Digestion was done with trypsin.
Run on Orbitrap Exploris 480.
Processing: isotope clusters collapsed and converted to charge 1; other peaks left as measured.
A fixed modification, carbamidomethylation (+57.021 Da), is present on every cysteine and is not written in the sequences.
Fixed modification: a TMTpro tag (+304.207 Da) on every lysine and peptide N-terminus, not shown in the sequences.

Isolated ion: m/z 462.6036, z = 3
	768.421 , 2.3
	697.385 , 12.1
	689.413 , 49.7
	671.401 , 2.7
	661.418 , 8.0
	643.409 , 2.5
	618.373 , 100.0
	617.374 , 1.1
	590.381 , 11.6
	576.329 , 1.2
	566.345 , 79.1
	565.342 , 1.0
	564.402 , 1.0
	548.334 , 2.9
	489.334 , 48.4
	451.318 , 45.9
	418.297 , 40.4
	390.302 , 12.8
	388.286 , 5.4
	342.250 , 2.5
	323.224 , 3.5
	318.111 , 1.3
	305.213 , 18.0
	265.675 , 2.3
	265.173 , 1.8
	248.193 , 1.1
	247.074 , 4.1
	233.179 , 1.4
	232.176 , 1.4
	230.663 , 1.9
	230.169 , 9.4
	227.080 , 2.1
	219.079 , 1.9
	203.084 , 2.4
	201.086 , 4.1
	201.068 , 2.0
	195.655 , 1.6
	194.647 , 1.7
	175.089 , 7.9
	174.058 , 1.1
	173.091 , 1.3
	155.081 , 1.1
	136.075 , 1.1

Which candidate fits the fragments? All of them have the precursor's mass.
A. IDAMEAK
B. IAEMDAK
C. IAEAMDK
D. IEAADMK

Answer: C
b and y ions that find a matching peak: 2 for A, 5 for B, 8 for C and 6 for D.

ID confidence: near certain, 99%
Identified fragments: {"618.373": "b3", "566.345": "y2", "689.413": "b4", "489.334": "b2", "451.318": "y1", "418.297": "b1", "305.213": "tag ion", "390.302": "a1", "697.385": "y3", "590.381": "a3", "661.418": "a4", "175.089": "AM-CO internal", "201.086": "AE internal", "247.074": "MD internal", "548.334": "y2-H2O", "671.401": "b4-H2O", "203.084": "AM internal", "768.421": "y4", "219.079": "MD-CO internal", "173.091": "AE-CO internal", "318.111": "AMD internal"}